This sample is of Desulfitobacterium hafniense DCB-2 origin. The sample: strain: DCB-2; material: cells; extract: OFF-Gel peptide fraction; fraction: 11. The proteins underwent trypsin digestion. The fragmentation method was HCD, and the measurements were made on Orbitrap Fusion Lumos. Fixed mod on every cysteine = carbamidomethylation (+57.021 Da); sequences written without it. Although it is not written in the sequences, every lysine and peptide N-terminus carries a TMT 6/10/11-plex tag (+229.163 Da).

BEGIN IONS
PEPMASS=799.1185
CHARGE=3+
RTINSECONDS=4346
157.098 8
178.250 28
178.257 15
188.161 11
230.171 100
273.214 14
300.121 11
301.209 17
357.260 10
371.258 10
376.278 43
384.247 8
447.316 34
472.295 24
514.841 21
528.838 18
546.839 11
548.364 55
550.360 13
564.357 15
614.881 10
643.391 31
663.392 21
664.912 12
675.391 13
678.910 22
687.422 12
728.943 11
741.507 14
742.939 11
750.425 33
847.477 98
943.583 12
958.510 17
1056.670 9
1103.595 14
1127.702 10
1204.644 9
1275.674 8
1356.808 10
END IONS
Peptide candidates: {"AM[Oxidation]KW[Oxidation]LATGAQPSDTAK": "75%"}
Measured neutral mass: 2394.334 Da
Peaks accounted for: 230.17 [intact tag] | 273.21 [a1] | 300.12 [internal PSD] | 301.21 [b1] | 376.28 [y1] | 384.25 [b2-64] | 447.32 [y2] | 548.36 [y3] | 663.39 [y4] | 675.39 [b8^2] | 741.51 [b3-64] | 750.43 [y5] | 847.48 [y6] | 943.58 [b4-64] | 958.51 [y7-17] | 1056.67 [b5-64] | 1103.60 [y9] | 1127.70 [b6-64] | 1204.64 [y10] | 1275.67 [y11] | 1356.81 [b9-64]